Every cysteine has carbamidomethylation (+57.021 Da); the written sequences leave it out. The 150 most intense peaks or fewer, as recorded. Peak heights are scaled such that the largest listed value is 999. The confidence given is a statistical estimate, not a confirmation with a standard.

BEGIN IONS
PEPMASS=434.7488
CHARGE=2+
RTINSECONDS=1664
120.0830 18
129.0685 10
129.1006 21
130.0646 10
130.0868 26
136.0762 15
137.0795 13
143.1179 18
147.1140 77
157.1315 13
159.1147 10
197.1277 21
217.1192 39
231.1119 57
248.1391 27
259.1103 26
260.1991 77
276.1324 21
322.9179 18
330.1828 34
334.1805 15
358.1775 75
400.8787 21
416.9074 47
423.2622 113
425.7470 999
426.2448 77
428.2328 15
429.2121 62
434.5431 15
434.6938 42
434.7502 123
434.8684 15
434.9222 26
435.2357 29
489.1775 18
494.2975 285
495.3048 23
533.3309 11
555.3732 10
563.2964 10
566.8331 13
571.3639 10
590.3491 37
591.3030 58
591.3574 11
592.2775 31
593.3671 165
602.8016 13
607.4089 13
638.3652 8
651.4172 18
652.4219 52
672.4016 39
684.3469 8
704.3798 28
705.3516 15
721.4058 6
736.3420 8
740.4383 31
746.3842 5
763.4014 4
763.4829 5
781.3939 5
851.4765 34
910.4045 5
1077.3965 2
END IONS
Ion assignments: 147.1140 y1 +K, 260.1991 y2 +I, 423.2622 y3 +Y, 494.2975 y4 +A, 593.3671 y5 +V, 740.4383 y6 +F, 276.1324 b2 +QF, 130.0868 y1-NH3, 259.1103 b2-NH3, 358.1775 b3-NH3, 428.2328 b4-H2O, 429.2121 b4-NH3, 591.3030 b5-H2O, 592.2775 b5-NH3, 704.3798 b6-H2O, 705.3516 b6-NH3, 248.1391 a2, 425.7470 prec-H2O(2+), 434.7502 prec(2+), 334.1805 internal VAY, 120.0830 imm F, 136.0762 imm Y, 426.2448 prec-H2O(2+) M+1, 495.3048 y4 M+1
Shortlist: {"QFVAYIK": 0.99}
PTMs: none; Elemental formula: C43H65N9O10; Calculated monoisotopic mass: 867.4854 Da; Precursor mass error: -2.8 ppm; Explained intensity: 75%; Bonds covered: 6 of 6; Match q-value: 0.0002

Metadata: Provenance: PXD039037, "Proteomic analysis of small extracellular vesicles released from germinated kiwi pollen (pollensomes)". The sample is from Actinidia chinensis. Extracellular vesicles (pollensomes) were isolated from the medium of kiwi pollen germinated in vitro and profiled by proteomics. The aim was to characterise the vesicle proteome and its markers such as ALIX homolog. Sample details: material: extracellular vesicles from pollen; treatment: germinated pollen; medium: germination medium (10% sucrose, boric acid, calcium nitrate). The sample was digested using trypsin. These spectra were measured on TripleTOF 6600.